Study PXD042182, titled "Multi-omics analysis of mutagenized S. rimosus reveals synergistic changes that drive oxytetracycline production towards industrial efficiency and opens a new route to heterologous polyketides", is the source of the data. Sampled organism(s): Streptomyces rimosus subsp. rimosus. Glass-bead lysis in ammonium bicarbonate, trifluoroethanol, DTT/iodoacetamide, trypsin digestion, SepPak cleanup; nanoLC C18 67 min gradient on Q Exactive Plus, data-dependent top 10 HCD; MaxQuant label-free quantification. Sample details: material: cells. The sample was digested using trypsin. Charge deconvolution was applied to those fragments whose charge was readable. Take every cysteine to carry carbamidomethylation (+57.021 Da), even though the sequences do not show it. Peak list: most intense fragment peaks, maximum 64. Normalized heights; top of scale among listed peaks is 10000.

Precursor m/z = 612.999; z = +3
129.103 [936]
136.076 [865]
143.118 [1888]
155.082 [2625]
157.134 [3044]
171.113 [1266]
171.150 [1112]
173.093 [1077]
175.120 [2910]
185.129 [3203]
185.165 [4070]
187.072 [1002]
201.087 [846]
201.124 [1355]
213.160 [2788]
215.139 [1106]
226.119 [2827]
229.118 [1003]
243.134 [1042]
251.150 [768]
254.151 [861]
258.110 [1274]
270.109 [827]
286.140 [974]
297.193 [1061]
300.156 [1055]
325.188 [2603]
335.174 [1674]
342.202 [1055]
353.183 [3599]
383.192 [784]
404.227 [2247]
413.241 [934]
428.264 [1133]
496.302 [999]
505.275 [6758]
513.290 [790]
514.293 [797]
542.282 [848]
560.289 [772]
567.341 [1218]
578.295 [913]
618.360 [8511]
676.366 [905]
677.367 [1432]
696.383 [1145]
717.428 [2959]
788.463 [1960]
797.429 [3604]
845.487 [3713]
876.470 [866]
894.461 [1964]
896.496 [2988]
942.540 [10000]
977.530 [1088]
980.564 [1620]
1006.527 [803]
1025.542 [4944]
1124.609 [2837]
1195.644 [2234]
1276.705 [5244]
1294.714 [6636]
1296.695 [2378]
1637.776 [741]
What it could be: {"IAAGEVTAVEVTEAHLAR": 0.99}
PTMs: none
Calculated monoisotopic mass: 1835.9741 Da
Matched intensity: 25%
Protein: Glutamyl-tRNA(Gln) amidotransferase subunit A (gatA1, A0ABY3YZT0)
Protein positions: 16-33
Measured neutral mass: 1835.975 Da
Order not shown by the fragments: I1-A2, A3-V6, H15-A17
Peak assignments: y1 = 175.120, y4 = 496.302, y5 = 567.341, y6 = 696.383, y7 = 797.429, y8 = 896.496, y9 = 1025.542, y10 = 1124.609, y11 = 1195.644, y12 = 1296.695, b2 = 185.129, a2 = 157.134, internal AGE = 258.110, internal GEV = 286.140, internal AVE = 300.156
Probably co-isolated: VLEAEPPGTPGAVLTTAGR, 3+, precursor 612.67. Ions: b2 = 213.160, b3 = 342.202, y4 = 404.227, b4 = 413.241, y5 = 505.275, b5 = 542.282, y6 = 618.360, y7 = 717.428, y8 = 788.463, y9 = 845.487, b9 = 894.461, y10 = 942.540, y14 = 1294.714